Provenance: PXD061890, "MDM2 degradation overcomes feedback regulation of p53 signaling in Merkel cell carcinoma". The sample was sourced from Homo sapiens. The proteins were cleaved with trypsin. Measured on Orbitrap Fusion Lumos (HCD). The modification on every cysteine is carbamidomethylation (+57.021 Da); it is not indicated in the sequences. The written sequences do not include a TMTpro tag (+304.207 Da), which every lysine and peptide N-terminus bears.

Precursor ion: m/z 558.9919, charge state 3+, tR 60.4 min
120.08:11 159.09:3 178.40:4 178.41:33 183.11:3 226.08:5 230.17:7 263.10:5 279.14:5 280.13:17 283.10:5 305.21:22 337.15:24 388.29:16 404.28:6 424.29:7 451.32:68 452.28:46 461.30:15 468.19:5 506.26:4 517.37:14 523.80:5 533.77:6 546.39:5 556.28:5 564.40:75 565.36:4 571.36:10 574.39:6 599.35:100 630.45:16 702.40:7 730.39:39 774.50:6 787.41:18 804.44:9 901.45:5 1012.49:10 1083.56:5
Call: FFMGNQ(-nh3)VLK (60%); else FFMGN(-nh3)QVLK (15%)
The site of the modification is ambiguous.
Neutral mass: 1673.954 Da
Peak identities, assuming the first: 120.08: F immonium, 226.08: NQ(-nh3) internal, 283.10: GNQ(-nh3) internal, 305.21: tag ion, 424.29: a1, 451.32: y1, 452.28: b1, 546.39: y2-H2O, 564.40: y2, 571.36: a2, 599.35: b2, 702.40: a3, 730.39: b3, 774.50: y4, 787.41: b4, 901.45: b5, 1012.49: b6